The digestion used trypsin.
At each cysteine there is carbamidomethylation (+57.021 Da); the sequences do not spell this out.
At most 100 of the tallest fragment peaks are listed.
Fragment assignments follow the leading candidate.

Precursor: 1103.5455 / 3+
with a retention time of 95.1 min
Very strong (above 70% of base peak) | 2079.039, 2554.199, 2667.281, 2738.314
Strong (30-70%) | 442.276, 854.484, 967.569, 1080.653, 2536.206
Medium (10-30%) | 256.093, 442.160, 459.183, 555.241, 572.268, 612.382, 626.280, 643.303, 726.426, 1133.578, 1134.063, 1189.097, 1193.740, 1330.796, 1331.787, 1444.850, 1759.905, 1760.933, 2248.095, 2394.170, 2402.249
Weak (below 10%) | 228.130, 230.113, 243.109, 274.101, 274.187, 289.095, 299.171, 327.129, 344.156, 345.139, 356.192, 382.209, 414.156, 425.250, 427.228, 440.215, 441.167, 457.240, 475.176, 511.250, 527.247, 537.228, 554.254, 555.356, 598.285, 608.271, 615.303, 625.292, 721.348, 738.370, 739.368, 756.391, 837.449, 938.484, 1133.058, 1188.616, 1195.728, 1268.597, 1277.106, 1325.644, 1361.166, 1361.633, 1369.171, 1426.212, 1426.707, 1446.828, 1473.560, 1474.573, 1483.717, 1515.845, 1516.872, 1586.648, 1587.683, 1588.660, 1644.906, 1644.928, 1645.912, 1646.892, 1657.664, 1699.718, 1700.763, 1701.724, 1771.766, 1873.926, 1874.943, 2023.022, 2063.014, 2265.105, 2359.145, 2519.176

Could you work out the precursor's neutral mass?
Applying (m/z − 1.00728) × 3 yields 3307.615 Da.

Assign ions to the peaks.
274.187 -> y2, 442.276 -> y4, 555.356 -> y5, 612.382 -> y6, 726.426 -> y7, 854.484 -> y8, 967.569 -> y9, 1080.653 -> y10, 1193.740 -> y11, 1330.796 -> y12, 1444.850 -> y13, 1644.928 -> y15, 1874.943 -> y17, 2079.039 -> y19, 2265.105 -> y20, 1133.058 -> y20++, 1277.106 -> y22++, 1369.171 -> y24++, 274.101 -> b3, 345.139 -> b4, 459.183 -> b5, 572.268 -> b6, 643.303 -> b7, 756.391 -> b8, 425.250 -> y4-NH3, 837.449 -> y8-NH3, 2248.095 -> y20-NH3, 2536.206 -> y22-NH3, 1268.597 -> y22-NH3++, 256.093 -> b3-H2O, 327.129 -> b4-H2O, 441.167 -> b5-H2O, 442.160 -> b5-NH3, 554.254 -> b6-H2O, 555.241 -> b6-NH3, 625.292 -> b7-H2O, 626.280 -> b7-NH3, 738.370 -> b8-H2O, 739.368 -> b8-NH3, 230.113 -> internal TGA, 243.109 -> internal QN, 289.095 -> internal CQ, 299.171 -> internal ANL, 344.156 -> internal TGAN, 356.192 -> internal LQN, 382.209 -> internal NGLP, 475.176 -> internal CQW

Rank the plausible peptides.
DTGANLAICQWGFDDEANHLLLQNGLPAVR
Match confidence: high, 99%

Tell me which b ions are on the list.
b3, b4, b5, b6, b7 and b8.

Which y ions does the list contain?
y2, y4, y5, y6, y7, y8, y9, y10, y11, y12, y13, y15, y17, y19, y20, y22 and y24.

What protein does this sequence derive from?
T-complex protein 1 subunit epsilon (SMACR_06155, A0A8S8ZFU0), residues 299 to 328.